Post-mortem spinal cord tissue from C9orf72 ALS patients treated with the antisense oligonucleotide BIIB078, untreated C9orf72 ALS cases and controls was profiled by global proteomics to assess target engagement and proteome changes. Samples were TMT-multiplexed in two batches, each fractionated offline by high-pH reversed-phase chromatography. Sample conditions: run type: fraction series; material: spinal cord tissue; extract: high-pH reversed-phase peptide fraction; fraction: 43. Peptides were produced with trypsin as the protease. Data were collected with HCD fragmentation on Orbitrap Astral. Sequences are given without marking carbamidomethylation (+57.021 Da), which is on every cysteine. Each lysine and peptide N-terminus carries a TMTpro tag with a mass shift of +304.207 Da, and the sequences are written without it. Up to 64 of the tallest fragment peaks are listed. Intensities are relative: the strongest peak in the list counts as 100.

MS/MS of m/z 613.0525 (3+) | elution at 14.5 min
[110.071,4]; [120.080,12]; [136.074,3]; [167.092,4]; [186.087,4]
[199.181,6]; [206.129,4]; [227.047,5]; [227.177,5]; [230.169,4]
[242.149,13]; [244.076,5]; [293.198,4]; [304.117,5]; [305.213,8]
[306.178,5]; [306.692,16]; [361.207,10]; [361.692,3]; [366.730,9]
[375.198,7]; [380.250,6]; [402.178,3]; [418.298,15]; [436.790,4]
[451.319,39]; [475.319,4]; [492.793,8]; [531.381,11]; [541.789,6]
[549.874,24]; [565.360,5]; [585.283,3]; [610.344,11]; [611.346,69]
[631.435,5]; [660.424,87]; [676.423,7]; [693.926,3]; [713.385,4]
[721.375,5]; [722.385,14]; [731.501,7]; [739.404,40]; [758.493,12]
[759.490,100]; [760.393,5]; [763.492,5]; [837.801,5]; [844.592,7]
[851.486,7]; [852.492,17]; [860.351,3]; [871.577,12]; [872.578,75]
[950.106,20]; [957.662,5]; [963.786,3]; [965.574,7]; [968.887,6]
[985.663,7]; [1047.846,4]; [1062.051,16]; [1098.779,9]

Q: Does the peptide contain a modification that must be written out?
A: No modifications to list.

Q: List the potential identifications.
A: LLEVIILQCK (0.99)

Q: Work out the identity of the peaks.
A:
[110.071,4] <?>; [120.080,12] <?>; [136.074,3] <?>; [167.092,4] <?>; [186.087,4] <?>
[199.181,6] <?>; [206.129,4] <?>; [227.047,5] <?>; [227.177,5] <?>; [230.169,4] <?>
[242.149,13] <internal-LQ>; [244.076,5] <?>; [293.198,4] <?>; [304.117,5] <?>; [305.213,8] <whole tag>
[306.178,5] <y2++>; [306.692,16] <?>; [361.207,10] <?>; [361.692,3] <y3-NH3++>; [366.730,9] <?>
[375.198,7] <?>; [380.250,6] <?>; [402.178,3] <internal-LQC>; [418.298,15] <b1>; [436.790,4] <?>
[451.319,39] <y1>; [475.319,4] <?>; [492.793,8] <?>; [531.381,11] <b2>; [541.789,6] <?>
[549.874,24] <?>; [565.360,5] <?>; [585.283,3] <?>; [610.344,11] <?>; [611.346,69] <y2>
[631.435,5] <?>; [660.424,87] <b3>; [676.423,7] <?>; [693.926,3] <?>; [713.385,4] <?>
[721.375,5] <?>; [722.385,14] <y3-NH3>; [731.501,7] <a4>; [739.404,40] <y3>; [758.493,12] <?>
[759.490,100] <b4>; [760.393,5] <?>; [763.492,5] <?>; [837.801,5] <?>; [844.592,7] <?>
[851.486,7] <?>; [852.492,17] <y4>; [860.351,3] <?>; [871.577,12] <?>; [872.578,75] <b5>
[950.106,20] <?>; [957.662,5] <a6>; [963.786,3] <?>; [965.574,7] <y5>; [968.887,6] <?>
[985.663,7] <b6>; [1047.846,4] <?>; [1062.051,16] <?>; [1098.779,9] <?>

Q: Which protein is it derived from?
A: Importin-7 (IPO7, O95373), residues 741 to 750; number of other genes with the same peptide: 1.